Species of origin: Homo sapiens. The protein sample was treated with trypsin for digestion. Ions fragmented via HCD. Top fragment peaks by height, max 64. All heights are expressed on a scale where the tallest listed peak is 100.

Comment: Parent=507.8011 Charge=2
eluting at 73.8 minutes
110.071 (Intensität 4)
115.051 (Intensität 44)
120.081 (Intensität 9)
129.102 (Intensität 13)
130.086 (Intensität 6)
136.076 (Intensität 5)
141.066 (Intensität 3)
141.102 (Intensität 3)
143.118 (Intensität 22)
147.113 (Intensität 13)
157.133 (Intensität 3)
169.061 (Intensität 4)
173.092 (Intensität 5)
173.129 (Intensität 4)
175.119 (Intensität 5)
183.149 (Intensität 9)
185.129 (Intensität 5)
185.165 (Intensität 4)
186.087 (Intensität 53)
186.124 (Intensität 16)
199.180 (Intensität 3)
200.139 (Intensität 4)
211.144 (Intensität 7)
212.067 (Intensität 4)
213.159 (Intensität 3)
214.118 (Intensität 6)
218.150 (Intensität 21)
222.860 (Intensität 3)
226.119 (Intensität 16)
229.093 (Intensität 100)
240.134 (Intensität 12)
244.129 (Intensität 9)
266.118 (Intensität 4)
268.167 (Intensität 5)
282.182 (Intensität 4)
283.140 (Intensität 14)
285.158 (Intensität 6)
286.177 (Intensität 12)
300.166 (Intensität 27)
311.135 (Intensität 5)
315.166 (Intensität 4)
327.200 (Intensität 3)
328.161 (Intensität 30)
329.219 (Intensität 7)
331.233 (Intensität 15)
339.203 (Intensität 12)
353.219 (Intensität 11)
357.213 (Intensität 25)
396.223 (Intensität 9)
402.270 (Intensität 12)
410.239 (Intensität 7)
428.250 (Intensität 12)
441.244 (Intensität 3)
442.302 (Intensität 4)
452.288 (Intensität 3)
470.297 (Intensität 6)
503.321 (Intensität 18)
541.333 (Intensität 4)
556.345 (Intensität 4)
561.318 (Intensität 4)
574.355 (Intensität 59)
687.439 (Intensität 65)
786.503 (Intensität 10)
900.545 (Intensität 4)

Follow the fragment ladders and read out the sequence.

With a charge of 2+, the precursor at m/z 507.8011 amounts to 1013.588 Da as a neutral molecule.

y ladder, starting at 19.018 for water plus a proton, read from the C-terminus:
y1 147.113: +128.095 = K
y2 218.150: +71.037 = A
y3 331.233: +113.083 = L/I
y4 402.270: +71.037 = A
y5 503.321: +101.051 = T
y6 574.355: +71.034 = A
y7 687.439: +113.084 = L/I
y8 786.503: +99.064 = V
y9 900.545: +114.042 = N
The whole peptide (MH+) lies 114.05 above the last y ion, matching perhaps N, or G + G

b-ion series, N-terminus onward, starting at 1.007 (a proton):
b 115.051: +114.044 = perhaps N, or G + G
b 229.093: +114.042 = N
b 328.161: +99.068 = V
b 441.244: +113.083 = L/I

Putting the steps together: [114.044 Da]NVLATALAK. This is not a full sequence. L is written for L/I.

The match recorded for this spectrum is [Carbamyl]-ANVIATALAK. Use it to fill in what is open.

Gap 114.044 -> [Carbamyl]-A (114.043)
The whole peptide comes to 1013.587 Da, against 1013.588 measured.

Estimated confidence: 99%
Assigned peaks: y1 147.113; y2 218.150; y3 331.233; y4 402.270; y5 503.321; y6 574.355; y7 687.439; y8 786.503; y9 900.545; b1 115.051; b2 229.093; b3 328.161; b4 441.244; y1-H2O 129.102; y1-NH3 130.086; y2-H2O 200.139; y6-H2O 556.345; b2-NH3 212.067; b3-NH3 311.135; a3 300.166; internal IA-CO 157.133; internal AT 173.092; internal IA 185.129; internal VI-CO 185.165; internal NV-CO 186.124; internal VI 213.159; internal NV 214.118; internal ATA-H2O 226.119; internal ATA 244.129; internal IAT-H2O 268.167; internal IAT 286.177; internal NVI 327.200; internal IATA 357.213